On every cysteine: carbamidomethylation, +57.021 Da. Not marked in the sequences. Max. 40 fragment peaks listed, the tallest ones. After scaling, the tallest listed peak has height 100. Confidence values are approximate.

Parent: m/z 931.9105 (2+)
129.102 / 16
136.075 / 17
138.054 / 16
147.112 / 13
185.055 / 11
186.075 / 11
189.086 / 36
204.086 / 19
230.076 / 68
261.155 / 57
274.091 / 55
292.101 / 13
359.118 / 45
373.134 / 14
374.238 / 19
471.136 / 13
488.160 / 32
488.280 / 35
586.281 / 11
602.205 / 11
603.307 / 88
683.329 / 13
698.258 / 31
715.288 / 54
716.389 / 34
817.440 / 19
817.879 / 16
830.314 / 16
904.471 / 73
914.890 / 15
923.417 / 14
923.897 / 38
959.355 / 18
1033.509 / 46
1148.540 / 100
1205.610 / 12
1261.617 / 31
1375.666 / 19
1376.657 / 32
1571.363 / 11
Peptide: DNEENLDESTIDNLNK
P(correct): 0.99
PTMs: none; Chemical formula: C74H119N21O35; Theoretical neutral mass: 1861.8177 Da; Error: -6.1 ppm; Share of listed intensity explained: 75%; Bond coverage: 14 of 15; Source protein: Glutaminyl-peptide cyclotransferase (QPCT, Q16769); Location: 334-349; Taxon: Homo sapiens
Ions assigned: 129.10 y1-H2O, 147.11 y1, 189.09 internal-ST, 230.08 b2, 261.16 y2, 359.12 b3, 373.13 internal-NEE, 374.24 y3, 471.14 b4-NH3, 488.16 b4, 488.28 y4, 586.28 y5-NH3, 602.21 b5, 603.31 y5, 698.26 b6-NH3, 715.29 b6, 716.39 y6, 817.44 y7, 830.31 b7, 904.47 y8, 959.36 b8, 1033.51 y9, 1148.54 y10, 1261.62 y11, 1375.67 y12

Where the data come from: Species: Homo sapiens. Sample details: material: urine. Ions fragmented via HCD.